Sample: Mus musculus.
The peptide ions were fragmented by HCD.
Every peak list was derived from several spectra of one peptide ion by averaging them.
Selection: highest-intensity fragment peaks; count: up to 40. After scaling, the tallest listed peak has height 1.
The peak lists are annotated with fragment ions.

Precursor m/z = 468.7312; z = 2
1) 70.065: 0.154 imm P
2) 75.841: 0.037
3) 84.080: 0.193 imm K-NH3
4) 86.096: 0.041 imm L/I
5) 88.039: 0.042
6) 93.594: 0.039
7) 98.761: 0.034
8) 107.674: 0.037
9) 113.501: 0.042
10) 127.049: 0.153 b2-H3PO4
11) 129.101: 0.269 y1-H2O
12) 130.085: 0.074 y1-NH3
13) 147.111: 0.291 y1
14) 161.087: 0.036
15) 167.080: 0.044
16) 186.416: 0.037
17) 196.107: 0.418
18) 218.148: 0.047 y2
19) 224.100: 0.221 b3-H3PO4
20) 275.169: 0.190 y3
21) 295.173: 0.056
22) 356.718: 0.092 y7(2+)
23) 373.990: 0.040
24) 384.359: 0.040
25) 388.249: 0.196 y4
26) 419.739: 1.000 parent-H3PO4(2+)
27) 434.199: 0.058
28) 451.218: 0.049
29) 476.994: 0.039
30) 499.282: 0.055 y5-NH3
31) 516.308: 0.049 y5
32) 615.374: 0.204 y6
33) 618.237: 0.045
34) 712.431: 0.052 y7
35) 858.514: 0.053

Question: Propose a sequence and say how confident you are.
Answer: GS[Phospho]PVQLGAK
Probability correct: 99%

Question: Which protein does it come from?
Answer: FYN-binding protein 1 (Fyb1, O35601), residues 221 to 229.

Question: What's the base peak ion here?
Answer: Identity of m/z 419.739: parent-H3PO4(2+) - the whole peptide after loss of phosphoric acid.

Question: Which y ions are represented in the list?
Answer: y1, y2, y3, y4, y5, y6 and y7.